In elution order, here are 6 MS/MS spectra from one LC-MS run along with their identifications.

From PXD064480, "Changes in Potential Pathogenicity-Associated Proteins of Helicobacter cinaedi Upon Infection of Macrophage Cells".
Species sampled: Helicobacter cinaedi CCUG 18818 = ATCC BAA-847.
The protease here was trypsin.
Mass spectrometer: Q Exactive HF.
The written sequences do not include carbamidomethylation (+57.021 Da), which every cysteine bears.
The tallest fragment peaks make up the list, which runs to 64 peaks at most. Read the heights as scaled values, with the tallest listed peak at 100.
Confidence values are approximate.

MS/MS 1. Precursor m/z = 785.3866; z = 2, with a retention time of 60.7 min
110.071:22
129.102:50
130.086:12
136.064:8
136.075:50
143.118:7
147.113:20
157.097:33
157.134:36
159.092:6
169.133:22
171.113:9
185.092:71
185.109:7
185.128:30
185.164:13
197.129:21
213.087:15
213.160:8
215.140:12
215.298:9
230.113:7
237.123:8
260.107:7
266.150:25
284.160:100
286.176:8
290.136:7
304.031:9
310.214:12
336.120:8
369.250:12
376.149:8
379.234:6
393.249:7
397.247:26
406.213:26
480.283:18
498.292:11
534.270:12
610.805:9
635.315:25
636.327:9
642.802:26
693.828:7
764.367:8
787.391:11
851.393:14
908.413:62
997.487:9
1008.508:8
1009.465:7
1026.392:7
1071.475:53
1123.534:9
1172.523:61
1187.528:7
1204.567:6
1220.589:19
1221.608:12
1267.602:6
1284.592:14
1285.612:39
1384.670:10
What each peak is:
- 129.102: y1-H2O
- 130.086: y1-NH3
- 136.075: imm. Y
- 147.113: y1
- 157.097: a2
- 169.133: internal-PV-CO
- 185.092: b2
- 185.164: internal-VL-CO
- 197.129: internal-PV
- 213.160: internal-VL
- 215.140: internal-LT
- 230.113: internal-TQ
- 260.107: internal-CV
- 266.150: b3-H2O
- 284.160: b3
- 310.214: internal-PVL
- 369.250: a4
- 379.234: b4-H2O
- 397.247: b4
- 406.213: y3
- 480.283: b5-H2O
- 498.292: b5
- 534.270: y4
- 635.315: y5
- 764.367: y6
- 787.391: b8-H2O
- 851.393: y7
- 908.413: y8
- 1071.475: y9
- 1172.523: y10
- 1267.602: y11-H2O
- 1285.612: y11
- 1384.670: y12
Possible identities:
- SPVLTYGSETQCVK selected as M+1 [90%]
Cleavages seen: 11 of 13

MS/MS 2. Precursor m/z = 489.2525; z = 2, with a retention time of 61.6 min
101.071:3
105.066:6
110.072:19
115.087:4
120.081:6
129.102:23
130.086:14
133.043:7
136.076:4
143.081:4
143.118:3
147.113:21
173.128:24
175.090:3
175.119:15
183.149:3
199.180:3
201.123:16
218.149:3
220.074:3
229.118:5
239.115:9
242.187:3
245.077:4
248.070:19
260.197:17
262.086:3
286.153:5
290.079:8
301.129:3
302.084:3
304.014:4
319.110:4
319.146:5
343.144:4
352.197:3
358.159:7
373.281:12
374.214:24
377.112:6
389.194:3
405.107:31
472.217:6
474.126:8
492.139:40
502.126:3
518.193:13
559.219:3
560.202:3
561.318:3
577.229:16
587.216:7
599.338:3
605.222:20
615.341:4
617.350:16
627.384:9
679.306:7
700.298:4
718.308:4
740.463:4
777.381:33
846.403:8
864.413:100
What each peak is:
- 129.102: y1-H2O
- 130.086: y1-NH3
- 133.043: imm. C(cam)
- 147.113: y1
- 173.128: a2
- 201.123: b2
- 220.074: internal-SC-CO
- 229.118: internal-DI
- 242.187: y2-H2O
- 245.077: internal-ED
- 248.070: internal-SC
- 260.197: y2
- 262.086: internal-CE-CO
- 290.079: internal-CE
- 343.144: b3-H2O
- 358.159: internal-EDI
- 373.281: y3
- 377.112: internal-SCE
- 389.194: y6^2
- 405.107: internal-CED
- 492.139: internal-SCED
- 518.193: internal-CEDI
- 577.229: a5
- 587.216: b5-H2O
- 599.338: y5-H2O
- 605.222: b5
- 617.350: y5
- 700.298: b6-H2O
- 718.308: b6
- 777.381: y6
- 846.403: y7-H2O
- 864.413: y7
Possible identities:
- ISCEDILK [99%]
Mass error: +0.5 ppm
Cleavages seen: 6 of 7
Taxon: Helicobacter cinaedi

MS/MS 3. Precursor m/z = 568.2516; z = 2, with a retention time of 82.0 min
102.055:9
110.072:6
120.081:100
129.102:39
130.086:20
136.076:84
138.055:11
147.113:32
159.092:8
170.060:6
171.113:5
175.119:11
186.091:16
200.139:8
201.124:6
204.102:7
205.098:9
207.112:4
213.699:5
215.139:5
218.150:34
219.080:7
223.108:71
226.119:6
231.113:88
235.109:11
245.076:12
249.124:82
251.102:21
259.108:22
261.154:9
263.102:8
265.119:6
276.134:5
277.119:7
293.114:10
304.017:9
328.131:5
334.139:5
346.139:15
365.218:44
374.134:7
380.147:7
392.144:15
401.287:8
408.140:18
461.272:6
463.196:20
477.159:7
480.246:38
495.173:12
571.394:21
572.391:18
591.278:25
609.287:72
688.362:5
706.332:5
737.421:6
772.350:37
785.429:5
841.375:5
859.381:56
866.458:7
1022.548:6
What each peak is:
- 102.055: a1
- 120.081: imm. F
- 129.102: y1-H2O
- 130.086: y1-NH3
- 136.076: imm. Y
- 147.113: y1
- 200.139: y2-H2O
- 201.124: y2-NH3
- 207.112: internal-FS-CO
- 218.150: y2
- 223.108: internal-SY-CO
- 235.109: internal-FS
- 245.076: internal-ED
- 249.124: a2
- 251.102: internal-SY
- 259.108: b2-H2O
- 263.102: internal-DF
- 265.119: internal-YE-CO
- 277.119: b2
- 293.114: internal-YE
- 334.139: internal-DFA
- 346.139: b3-H2O
- 365.218: y3
- 374.134: internal-EDF-H2O
- 380.147: internal-SYE
- 392.144: internal-EDF
- 408.140: internal-YED
- 480.246: y4
- 495.173: internal-SYED
- 591.278: y5-H2O
- 609.287: y5
- 772.350: y6
- 841.375: y7-H2O
- 859.381: y7
Possible identities:
- EFSYEDFAK [99%]
Mass error: +1.5 ppm
Cleavages seen: 7 of 8

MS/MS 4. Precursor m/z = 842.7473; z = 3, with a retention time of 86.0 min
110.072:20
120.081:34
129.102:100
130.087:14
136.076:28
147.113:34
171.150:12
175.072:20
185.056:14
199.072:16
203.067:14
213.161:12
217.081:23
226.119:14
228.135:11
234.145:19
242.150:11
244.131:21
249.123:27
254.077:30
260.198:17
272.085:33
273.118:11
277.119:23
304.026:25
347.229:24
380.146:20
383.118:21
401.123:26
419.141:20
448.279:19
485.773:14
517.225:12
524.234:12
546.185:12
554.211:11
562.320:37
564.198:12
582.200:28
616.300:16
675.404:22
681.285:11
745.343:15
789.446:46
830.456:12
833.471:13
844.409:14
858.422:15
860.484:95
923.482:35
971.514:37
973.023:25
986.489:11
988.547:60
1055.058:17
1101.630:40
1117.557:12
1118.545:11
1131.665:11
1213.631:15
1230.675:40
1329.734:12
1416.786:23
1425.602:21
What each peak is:
- 129.102: y1-H2O
- 130.087: y1-NH3
- 136.076: imm. Y
- 147.113: y1
- 175.072: a2
- 185.056: b2-H2O
- 199.072: internal-SE-H2O
- 203.067: b2
- 217.081: internal-SE
- 228.135: internal-NL
- 242.150: internal-IQ
- 244.131: internal-DK
- 260.198: y2
- 272.085: b3-H2O
- 347.229: y3
- 380.146: internal-SEY
- 419.141: b4
- 448.279: y4
- 485.773: y9-H2O^2
- 554.211: a5
- 562.320: y5
- 564.198: b5-H2O
- 582.200: b5
- 675.404: y6
- 789.446: y7
- 830.456: y15^2
- 860.484: y8
- 923.482: y17^2
- 971.514: y9-NH3
- 973.023: y18^2
- 988.547: y9
- 1101.630: y10
- 1213.631: y11-NH3
- 1230.675: y11
- 1329.734: y12
- 1416.786: y13
- 1425.602: b13
Possible identities:
- DSSEYVGEDKSVEIQANLNTSIK [99%]
Mass error: +2.7 ppm
Cleavages seen: 18 of 22

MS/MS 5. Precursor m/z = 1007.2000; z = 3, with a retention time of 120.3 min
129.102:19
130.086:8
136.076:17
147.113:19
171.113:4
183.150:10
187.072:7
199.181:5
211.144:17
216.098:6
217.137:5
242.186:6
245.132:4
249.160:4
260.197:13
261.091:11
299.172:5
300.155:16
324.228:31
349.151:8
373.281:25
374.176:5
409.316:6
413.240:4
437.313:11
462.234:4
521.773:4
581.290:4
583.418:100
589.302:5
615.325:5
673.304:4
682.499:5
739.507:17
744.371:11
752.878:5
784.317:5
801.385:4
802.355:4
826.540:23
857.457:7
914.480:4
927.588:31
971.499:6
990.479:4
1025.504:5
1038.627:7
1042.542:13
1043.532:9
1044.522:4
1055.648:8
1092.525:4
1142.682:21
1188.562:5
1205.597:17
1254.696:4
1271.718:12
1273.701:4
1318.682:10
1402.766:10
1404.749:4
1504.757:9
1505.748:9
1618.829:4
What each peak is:
- 129.102: y1-H2O
- 130.086: y1-NH3
- 136.076: imm. Y
- 147.113: y1
- 171.113: internal-IG
- 183.150: internal-PI-CO
- 187.072: internal-GE
- 211.144: internal-PI
- 216.098: internal-SQ
- 217.137: internal-IM-CO
- 242.186: b2
- 245.132: internal-IM
- 260.197: y2
- 261.091: internal-ME
- 299.172: internal-LNA
- 300.155: internal-IGE
- 324.228: internal-PIL
- 349.151: internal-NAY
- 373.281: y3
- 374.176: internal-MEL
- 413.240: internal-IGEI
- 437.313: internal-PILI
- 462.234: internal-LNAY
- 521.773: b9^2
- 583.418: y5
- 615.325: b5
- 739.507: y7
- 744.371: b6
- 752.878: b13^2
- 826.540: y8
- 857.457: b7
- 927.588: y9
- 971.499: b8
- 1025.504: b9-NH3
- 1038.627: y10-NH3
- 1042.542: b9
- 1055.648: y10
- 1142.682: y11
- 1188.562: b10-NH3
- 1205.597: b10
- 1254.696: y12-NH3
- 1271.718: y12
- 1318.682: b11
- 1402.766: y13
- 1504.757: b13
- 1505.748: b13 M+1
Possible identities:
- LKQNMELNAYIGEIMESQTSGVPILIK [99%]
Mass error: +0.4 ppm
Cleavages seen: 20 of 26
Taxon: Helicobacter cinaedi

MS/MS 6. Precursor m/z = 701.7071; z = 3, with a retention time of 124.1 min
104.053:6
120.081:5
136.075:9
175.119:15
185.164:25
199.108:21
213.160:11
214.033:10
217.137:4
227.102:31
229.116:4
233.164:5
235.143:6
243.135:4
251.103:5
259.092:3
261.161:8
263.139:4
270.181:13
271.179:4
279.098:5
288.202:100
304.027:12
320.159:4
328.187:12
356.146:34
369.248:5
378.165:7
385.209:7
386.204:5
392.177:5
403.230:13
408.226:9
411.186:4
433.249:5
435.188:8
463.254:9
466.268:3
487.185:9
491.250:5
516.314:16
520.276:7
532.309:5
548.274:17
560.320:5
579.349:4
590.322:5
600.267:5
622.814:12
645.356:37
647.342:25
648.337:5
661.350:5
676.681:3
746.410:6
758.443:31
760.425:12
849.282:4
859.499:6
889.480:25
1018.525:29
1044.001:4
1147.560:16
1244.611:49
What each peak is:
- 104.053: imm. M
- 136.075: imm. Y
- 175.119: y1
- 185.164: a2
- 199.108: internal-PE-CO
- 213.160: b2
- 227.102: internal-PE
- 229.116: internal-ID
- 235.143: internal-YV-CO
- 243.135: internal-IE
- 251.103: internal-DY-CO
- 259.092: internal-EE
- 263.139: internal-YV
- 270.181: internal-VGL
- 271.179: y2-NH3
- 279.098: internal-DY
- 288.202: y2
- 320.159: internal-YVG
- 328.187: b3
- 356.146: internal-PEE
- 369.248: internal-VGLV
- 378.165: internal-DYV
- 386.204: y3-NH3
- 403.230: y3
- 435.188: internal-DYVG
- 463.254: a4
- 487.185: internal-PEEM
- 491.250: b4
- 516.314: y4
- 590.322: b5
- 600.267: internal-PEEMI
- 622.814: y10^2
- 645.356: y5
- 647.342: b6
- 758.443: y6
- 760.425: b7
- 859.499: b8
- 889.480: y7
- 1018.525: y8
- 1147.560: y9
- 1244.611: y10
Possible identities:
- VIDYVGLVPEEMIELDIR [99%]
Mass error: +1.2 ppm
Cleavages seen: 16 of 17
Taxon: Helicobacter cinaedi